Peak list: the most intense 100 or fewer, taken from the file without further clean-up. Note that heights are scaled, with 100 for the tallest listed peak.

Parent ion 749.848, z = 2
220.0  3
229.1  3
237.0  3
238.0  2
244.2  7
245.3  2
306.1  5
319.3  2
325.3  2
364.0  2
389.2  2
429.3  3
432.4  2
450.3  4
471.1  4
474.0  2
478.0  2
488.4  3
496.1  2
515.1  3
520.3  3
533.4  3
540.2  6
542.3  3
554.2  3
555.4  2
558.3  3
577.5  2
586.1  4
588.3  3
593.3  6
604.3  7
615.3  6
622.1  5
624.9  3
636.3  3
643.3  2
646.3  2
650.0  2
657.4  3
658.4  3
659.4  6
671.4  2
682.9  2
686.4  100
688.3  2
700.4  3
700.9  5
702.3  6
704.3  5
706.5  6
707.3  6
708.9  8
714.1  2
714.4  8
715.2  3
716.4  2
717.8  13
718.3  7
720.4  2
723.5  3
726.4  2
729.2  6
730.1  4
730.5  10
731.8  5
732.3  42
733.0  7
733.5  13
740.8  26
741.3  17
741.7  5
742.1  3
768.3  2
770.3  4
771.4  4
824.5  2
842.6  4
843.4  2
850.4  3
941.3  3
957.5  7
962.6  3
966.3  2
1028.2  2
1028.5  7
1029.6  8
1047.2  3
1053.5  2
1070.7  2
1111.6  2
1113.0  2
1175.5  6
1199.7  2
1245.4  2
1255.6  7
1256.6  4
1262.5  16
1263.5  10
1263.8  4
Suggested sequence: VHSM(+15.99)ADINGEGQPK (99%)
Chemical formula: C61H99N19O23S
Theoretical neutral mass: 1497.6882 Da
Protein match: AMP-dependent synthetase/ligase domain-containing protein (AB1Y20_017771, A0AB34JMP8)
Order not shown by the fragments: V1-H2, G11-Q12, P13-K14
Annotation: y2 at 244.2 | b3-H2O at 306.1 | y4 at 429.3 | b5 at 542.3 | y5 at 558.3 | y6 at 615.3 | b6 at 657.4 | p-H2O(2+) at 740.8 | b7 at 770.3 | y8-H2O at 824.5 | y9 at 957.5 | y10 at 1028.5 | b10-NH3 at 1053.5 | y11 at 1175.5 | b12 at 1255.6 | b12 M+1 at 1256.6 | y12 at 1262.5 | y12 M+1 at 1263.5

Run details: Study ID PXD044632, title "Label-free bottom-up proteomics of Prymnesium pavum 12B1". Sample origin: Prymnesium parvum. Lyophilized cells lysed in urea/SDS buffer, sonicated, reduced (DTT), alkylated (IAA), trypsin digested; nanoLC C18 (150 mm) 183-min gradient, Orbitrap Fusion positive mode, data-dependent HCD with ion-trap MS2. Sample details: strain: 12B1; material: lyophilized cell pellet; extract: tryptic peptides (urea/SDS lysate). Protease: trypsin. For these measurements the instrument was Orbitrap Fusion and fragmentation was done by CID. Fragments were measured at unit resolution, so match them within 0.5 m/z.